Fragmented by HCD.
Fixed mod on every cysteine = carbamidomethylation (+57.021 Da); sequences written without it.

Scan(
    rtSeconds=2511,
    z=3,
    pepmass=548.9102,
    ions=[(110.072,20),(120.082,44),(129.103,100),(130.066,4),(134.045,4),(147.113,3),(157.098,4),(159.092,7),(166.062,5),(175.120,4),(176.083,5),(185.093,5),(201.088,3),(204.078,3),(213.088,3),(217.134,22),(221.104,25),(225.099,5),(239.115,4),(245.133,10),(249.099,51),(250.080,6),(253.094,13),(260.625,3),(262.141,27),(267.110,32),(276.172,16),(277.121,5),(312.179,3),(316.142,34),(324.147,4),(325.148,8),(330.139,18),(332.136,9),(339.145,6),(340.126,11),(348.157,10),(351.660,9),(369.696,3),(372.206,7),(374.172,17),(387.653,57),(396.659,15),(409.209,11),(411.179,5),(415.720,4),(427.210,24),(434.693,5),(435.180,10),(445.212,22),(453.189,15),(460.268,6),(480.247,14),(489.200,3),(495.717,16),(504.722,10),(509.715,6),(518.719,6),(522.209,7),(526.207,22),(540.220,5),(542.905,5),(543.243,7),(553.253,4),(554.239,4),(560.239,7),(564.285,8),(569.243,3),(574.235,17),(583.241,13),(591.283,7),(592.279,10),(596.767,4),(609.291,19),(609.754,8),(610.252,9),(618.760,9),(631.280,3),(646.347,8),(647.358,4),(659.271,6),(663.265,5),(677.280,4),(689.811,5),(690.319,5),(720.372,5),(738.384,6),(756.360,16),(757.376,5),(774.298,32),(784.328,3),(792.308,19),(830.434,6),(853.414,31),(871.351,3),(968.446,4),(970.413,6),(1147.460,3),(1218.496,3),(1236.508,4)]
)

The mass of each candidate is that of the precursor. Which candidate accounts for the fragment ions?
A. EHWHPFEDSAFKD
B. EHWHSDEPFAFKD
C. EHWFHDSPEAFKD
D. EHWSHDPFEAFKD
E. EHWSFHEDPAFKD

D = EHWSHDPFEAFKD. Number of matched b and y ions: 11 for A, 18 for B, 13 for C, 23 for D and 13 for E.

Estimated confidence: 0.99
Matched peaks: immonium H 110.072 | immonium F 120.082 | y1+ 134.045 | immonium W 159.092 | int. DP-CO 185.093 | int. EA 201.088 | int. DP 213.088 | int. SH 225.099 | a2+ 239.115 | b2-H2O+ 249.099 | int. HD 253.094 | y2+ 262.141 | b2+ 267.110 | int. FK 276.172 | int. FE 277.121 | int. HW 324.147 | b5-H2O++ 330.139 | b5++ 339.145 | int. SHD 340.126 | int. FEA 348.157 | int. PFE 374.172 | b6-H2O++ 387.653 | b6++ 396.659 | y3+ 409.209 | int. HWS 411.179 | y7++ 427.210 | b3-H2O+ 435.180 | int. PFEA 445.212 | b3+ 453.189 | y4+ 480.247 | int. DPFE 489.200 | b8-H2O++ 509.715 | b8++ 518.719 | b4-H2O+ 522.209 | int. WSHD 526.207 | b4+ 540.220 | precursor-H2O+++ 542.905 | precursor-H2O+++ 13C 543.243 | y9++ 553.253 | b9-H2O++ 574.235 | b9++ 583.241 | y5-H2O+ 591.283 | int. PFEAF 592.279 | y10++ 596.767 | y5+ 609.291 | b10-H2O++ 609.754 | b10-H2O++ 13C 610.252 | b10++ 618.760 | b5-H2O+ 659.271 | b5+ 677.280 | y11++ 689.811 | y11++ 13C 690.319 | int. PFEAFK 720.372 | y6+ 756.360 | b6-H2O+ 774.298 | b6+ 792.308 | y7+ 853.414 | b7-H2O+ 871.351 | y8+ 968.446 | b9-H2O+ 1147.460 | b10-H2O+ 1218.496 | b10+ 1236.508